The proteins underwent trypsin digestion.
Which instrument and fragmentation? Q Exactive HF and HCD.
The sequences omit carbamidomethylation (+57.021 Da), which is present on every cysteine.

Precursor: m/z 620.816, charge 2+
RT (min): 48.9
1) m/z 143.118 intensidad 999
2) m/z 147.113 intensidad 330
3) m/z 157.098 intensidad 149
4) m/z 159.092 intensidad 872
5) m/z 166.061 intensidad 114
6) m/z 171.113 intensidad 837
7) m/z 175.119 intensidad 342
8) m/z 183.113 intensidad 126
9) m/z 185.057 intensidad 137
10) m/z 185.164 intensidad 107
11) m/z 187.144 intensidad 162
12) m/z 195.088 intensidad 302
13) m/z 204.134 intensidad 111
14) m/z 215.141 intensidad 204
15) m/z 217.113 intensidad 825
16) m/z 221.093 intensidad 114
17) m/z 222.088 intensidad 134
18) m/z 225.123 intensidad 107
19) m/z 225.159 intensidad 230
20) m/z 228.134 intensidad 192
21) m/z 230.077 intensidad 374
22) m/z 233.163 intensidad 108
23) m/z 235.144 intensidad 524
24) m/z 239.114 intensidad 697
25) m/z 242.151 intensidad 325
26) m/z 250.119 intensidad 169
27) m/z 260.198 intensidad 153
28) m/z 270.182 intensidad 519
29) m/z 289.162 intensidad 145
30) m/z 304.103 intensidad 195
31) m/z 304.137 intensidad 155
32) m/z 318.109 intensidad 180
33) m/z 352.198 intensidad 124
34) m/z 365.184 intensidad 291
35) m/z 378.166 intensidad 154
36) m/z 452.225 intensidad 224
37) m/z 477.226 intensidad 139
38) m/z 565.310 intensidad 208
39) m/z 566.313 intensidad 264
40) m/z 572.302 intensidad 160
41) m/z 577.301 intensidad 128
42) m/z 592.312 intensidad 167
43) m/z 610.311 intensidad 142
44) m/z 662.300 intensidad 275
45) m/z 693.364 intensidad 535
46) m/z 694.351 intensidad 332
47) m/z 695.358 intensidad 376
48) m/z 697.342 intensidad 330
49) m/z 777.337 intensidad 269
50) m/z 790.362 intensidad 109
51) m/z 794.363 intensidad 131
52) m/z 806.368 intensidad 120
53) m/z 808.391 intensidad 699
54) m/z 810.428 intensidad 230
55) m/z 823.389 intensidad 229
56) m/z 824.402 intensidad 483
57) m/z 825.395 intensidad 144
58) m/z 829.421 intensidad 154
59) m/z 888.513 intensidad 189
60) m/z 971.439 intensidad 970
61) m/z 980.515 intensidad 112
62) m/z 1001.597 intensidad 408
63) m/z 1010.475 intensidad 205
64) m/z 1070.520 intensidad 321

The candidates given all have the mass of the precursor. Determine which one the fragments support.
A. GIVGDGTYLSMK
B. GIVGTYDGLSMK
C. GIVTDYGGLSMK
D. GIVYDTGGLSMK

It's D: GIVYDTGGLSMK.

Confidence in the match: 99%
Annotated peaks: a2 = 143.12 | y1 = 147.11 | b2 = 171.11 | int GGL = 228.13 | b3 = 270.18 | y3 = 365.18 | int VYD = 378.17 | y9-H2O²⁺ = 477.23 | y6 = 592.31 | y7 = 693.36 | y8 = 808.39 | y9 = 971.44 | y10 = 1070.52